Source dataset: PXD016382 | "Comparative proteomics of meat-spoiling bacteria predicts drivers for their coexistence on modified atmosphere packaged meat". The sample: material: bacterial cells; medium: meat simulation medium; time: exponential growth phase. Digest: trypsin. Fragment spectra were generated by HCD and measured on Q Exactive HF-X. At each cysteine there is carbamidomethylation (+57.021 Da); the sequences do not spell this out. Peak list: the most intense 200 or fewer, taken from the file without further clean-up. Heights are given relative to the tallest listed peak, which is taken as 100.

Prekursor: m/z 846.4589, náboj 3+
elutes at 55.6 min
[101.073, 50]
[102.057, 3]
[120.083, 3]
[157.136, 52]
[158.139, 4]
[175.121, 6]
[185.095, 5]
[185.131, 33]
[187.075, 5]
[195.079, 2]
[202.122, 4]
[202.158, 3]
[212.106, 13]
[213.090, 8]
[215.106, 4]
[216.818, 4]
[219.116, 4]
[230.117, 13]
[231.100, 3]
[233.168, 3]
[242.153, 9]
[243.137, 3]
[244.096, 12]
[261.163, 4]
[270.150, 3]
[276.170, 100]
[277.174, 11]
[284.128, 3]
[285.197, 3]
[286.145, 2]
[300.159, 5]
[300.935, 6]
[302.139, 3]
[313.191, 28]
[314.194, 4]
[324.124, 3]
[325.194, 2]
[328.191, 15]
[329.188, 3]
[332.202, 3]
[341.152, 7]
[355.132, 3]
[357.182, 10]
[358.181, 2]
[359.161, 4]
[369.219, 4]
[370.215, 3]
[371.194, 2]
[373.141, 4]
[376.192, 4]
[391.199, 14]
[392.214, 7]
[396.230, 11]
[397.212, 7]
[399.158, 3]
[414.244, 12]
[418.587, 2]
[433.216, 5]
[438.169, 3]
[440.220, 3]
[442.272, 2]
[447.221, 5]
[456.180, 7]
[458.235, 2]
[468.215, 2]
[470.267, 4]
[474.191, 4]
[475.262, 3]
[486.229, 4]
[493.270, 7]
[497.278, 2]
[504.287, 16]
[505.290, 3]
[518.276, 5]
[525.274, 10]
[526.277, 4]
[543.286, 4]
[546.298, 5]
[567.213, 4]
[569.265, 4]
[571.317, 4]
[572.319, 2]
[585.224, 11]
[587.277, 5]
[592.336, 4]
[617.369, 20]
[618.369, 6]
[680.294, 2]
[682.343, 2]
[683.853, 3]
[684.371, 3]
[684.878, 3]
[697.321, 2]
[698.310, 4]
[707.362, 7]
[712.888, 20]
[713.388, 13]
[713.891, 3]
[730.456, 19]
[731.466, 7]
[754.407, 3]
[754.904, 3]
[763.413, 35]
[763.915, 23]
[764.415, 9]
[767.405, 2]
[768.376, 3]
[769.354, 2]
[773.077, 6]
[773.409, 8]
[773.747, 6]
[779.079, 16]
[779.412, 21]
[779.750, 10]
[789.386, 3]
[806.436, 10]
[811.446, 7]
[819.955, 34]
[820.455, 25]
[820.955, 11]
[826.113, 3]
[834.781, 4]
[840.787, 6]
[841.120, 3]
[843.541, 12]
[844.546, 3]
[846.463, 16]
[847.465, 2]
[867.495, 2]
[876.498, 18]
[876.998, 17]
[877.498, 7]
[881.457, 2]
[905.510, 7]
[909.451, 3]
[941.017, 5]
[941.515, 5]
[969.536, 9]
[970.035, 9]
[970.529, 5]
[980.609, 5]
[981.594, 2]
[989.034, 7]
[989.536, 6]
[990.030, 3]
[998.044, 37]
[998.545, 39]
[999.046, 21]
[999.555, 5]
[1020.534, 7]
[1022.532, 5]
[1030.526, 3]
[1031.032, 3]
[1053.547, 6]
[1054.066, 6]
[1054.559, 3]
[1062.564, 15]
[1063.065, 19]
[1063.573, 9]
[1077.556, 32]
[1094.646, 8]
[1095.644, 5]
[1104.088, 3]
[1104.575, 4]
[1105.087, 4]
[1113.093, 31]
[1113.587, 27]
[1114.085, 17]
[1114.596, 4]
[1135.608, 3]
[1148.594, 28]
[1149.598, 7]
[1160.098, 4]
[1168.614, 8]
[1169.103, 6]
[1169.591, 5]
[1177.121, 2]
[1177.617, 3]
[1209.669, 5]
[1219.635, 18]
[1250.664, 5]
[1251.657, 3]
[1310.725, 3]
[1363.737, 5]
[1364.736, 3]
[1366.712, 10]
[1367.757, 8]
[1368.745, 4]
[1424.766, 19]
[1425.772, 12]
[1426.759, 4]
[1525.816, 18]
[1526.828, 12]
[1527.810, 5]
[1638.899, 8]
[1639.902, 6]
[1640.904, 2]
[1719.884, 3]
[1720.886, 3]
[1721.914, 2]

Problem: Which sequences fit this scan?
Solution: ALQTEGGEILTGGTDNHLLLLDTR - 0.99

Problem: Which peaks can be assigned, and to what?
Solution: 101.073 is imm. Q; 102.057 is imm. E; 157.136 is a2; 158.139 is a2 M+1; 175.121 is y1; 185.131 is b2; 187.075 is internal EG; 202.122 is internal QT-CO; 212.106 is internal QT-H2O; 213.090 is internal TE-H2O; 230.117 is internal QT; 231.100 is internal TE; 242.153 is internal LQ; 243.137 is internal EI; 244.096 is internal EGG; 276.170 is y2; 277.174 is y2 M+1; 285.197 is a3; 300.159 is internal GEI; 313.191 is b3; 314.194 is b3 M+1; 329.188 is internal LTGG; 341.152 is internal QTE-H2O; 357.182 is internal GGEI; 358.181 is internal GGEI M+1; 359.161 is internal QTE; 373.141 is internal EGGE; 391.199 is y3; 396.230 is b4-H2O; 397.212 is b4-NH3; 414.244 is b4; 504.287 is y4; 505.290 is y4 M+1; 525.274 is b5-H2O; 526.277 is b5-H2O M+1; 543.286 is b5; 617.369 is y5; 618.369 is y5 M+1; 684.371 is y12²⁺; 684.878 is y12²⁺ M+1; 712.888 is y13²⁺; 713.388 is y13²⁺ M+1; 713.891 is y13²⁺ M+2; 730.456 is y6; 731.466 is y6 M+1; 754.407 is y14-H2O²⁺; 754.904 is y14-NH3²⁺; 763.413 is y14²⁺; 763.915 is y14²⁺ M+1; 764.415 is y14²⁺ M+2; 769.354 is b8-NH3; 811.446 is y15-NH3²⁺; 819.955 is y15²⁺; 820.455 is y15²⁺ M+1; 820.955 is y15²⁺ M+2; 840.787 is precursor-NH3³⁺; 841.120 is precursor-NH3³⁺ M+1; 843.541 is y7; 844.546 is y7 M+1; 867.495 is y16-H2O²⁺; 876.498 is y16²⁺; 876.998 is y16²⁺ M+1; 877.498 is y16²⁺ M+2; 941.017 is y17²⁺; 941.515 is y17²⁺ M+1; 969.536 is y18²⁺; 970.035 is y18²⁺ M+1; 970.529 is y18²⁺ M+2; 980.609 is y8; 989.034 is y19-H2O²⁺; 989.536 is y19-H2O²⁺ M+1; 990.030 is y19-H2O²⁺ M+2; 998.044 is y19²⁺; 998.545 is y19²⁺ M+1; 999.046 is y19²⁺ M+2; 999.555 is y19²⁺ M+3; 1062.564 is y20²⁺; 1063.065 is y20²⁺ M+1; 1063.573 is y20²⁺ M+2; 1094.646 is y9; 1095.644 is y9 M+1; 1104.088 is y21-H2O²⁺; 1104.575 is y21-NH3²⁺; 1113.093 is y21²⁺; 1113.587 is y21²⁺ M+1; 1114.085 is y21²⁺ M+2; 1114.596 is y21²⁺ M+3; 1168.614 is y22-NH3²⁺; 1177.121 is y22²⁺; 1177.617 is y22²⁺ M+1; 1209.669 is y10; 1310.725 is y11; 1367.757 is y12; 1424.766 is y13; 1425.772 is y13 M+1; 1525.816 is y14; 1526.828 is y14 M+1; 1638.899 is y15; 1639.902 is y15 M+1; 1640.904 is y15 M+2
Likely interfering peptide: VDIFAAGDVVDVTGTSK [z=2] - 215.106 is b2; 328.191 is b3; 475.262 is b4; 493.270 is y5; 546.298 is b5; 592.336 is y6; 707.362 is y7; 789.386 is b8; 806.436 is y8; 905.510 is y9; 1020.534 is y10; 1077.556 is y11; 1148.594 is y12; 1219.635 is y13; 1366.712 is y14